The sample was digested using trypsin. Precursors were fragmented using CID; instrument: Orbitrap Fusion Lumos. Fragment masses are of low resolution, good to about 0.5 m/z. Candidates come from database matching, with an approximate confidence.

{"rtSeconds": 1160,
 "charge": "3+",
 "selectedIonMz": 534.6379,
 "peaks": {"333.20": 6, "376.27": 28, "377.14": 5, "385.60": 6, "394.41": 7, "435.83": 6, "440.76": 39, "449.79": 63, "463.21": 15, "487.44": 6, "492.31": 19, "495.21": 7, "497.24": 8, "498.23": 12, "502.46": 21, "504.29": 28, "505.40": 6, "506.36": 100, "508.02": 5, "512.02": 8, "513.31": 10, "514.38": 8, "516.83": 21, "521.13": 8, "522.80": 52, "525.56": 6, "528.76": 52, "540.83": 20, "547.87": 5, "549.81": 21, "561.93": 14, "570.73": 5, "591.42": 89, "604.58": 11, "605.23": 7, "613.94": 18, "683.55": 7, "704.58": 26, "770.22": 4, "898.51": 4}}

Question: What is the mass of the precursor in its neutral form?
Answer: Subtract 1.00728 from the m/z and multiply the result by 3: 1600.892 Da.

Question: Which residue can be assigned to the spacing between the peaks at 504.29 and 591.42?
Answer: Observed 87.13, residue mass 87.03, matched to serine (S).

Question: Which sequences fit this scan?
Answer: [+229.1629]-AGHSTSQLSQK[+229.1629]
Posterior probability: 0.99
Alternatives: n/a

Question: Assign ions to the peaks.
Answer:
m/z 376.27: y1
m/z 377.14: y1 isotope
m/z 385.60: b6++
m/z 440.76: b7-H2O++
m/z 449.79: b7++
m/z 495.21: b3
m/z 504.29: y2
m/z 505.40: y2 isotope
m/z 506.36: b8++
m/z 528.76: precursor-H2O+++
m/z 540.83: b9-H2O++
m/z 549.81: b9++
m/z 591.42: y3
m/z 613.94: b10++ or y9-H2O++
m/z 683.55: b5
m/z 704.58: y4
m/z 770.22: b6
m/z 898.51: b7

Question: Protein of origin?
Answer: WD repeat-containing protein 37 (WDR37, A0A8D0TY98), residues 297 to 307.

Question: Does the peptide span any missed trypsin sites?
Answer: It has none.

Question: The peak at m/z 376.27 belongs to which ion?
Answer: Identity of m/z 376.27: y1 - the last residue (K), charge 1+.